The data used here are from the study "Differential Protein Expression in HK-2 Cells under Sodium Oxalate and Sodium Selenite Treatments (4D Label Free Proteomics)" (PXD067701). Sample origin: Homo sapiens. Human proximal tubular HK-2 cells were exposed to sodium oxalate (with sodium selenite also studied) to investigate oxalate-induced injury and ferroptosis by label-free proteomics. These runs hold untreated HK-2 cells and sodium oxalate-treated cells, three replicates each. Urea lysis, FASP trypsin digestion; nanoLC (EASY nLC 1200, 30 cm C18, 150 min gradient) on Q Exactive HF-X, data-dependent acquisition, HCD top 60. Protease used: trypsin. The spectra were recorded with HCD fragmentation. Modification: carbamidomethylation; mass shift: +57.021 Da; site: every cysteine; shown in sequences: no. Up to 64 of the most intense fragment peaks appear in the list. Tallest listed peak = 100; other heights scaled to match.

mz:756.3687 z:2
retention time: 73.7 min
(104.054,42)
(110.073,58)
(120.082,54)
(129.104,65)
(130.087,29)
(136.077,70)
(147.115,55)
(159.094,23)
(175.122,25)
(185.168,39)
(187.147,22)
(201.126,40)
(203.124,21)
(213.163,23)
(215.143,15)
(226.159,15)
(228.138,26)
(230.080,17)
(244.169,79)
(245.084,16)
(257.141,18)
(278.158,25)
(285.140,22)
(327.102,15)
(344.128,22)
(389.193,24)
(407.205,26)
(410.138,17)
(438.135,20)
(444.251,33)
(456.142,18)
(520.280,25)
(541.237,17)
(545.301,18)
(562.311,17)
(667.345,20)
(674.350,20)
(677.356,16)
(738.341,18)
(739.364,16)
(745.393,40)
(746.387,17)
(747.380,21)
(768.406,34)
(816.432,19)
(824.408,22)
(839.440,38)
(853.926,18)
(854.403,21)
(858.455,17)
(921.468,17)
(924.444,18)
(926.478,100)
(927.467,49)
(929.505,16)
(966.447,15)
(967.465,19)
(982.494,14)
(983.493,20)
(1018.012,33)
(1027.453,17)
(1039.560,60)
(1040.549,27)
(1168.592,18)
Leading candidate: GGNDELSATFLEMK [secure, 98%]
Chemical formula: C64H102N16O24S; Monoisotopic mass: 1510.6974 Da; Mass error: +16.8 ppm; Explained intensity: 37%; Bonds covered: 10 of 13; Measured neutral mass: 1510.723 Da; Specificity: one end was not made by the enzyme
Marked peaks: 147.115 y1 | 278.158 y2 | 407.205 y3 | 520.280 y4 | 667.345 y5 | 768.406 y6 | 839.440 y7 | 926.478 y8 | 1039.560 y9 | 1168.592 y10 | 344.128 b4 | 129.104 y1-H2O | 130.087 y1-NH3 | 389.193 y3-H2O | 327.102 b4-NH3 | 456.142 b5-NH3 | 104.054 immonium M | 120.082 immonium F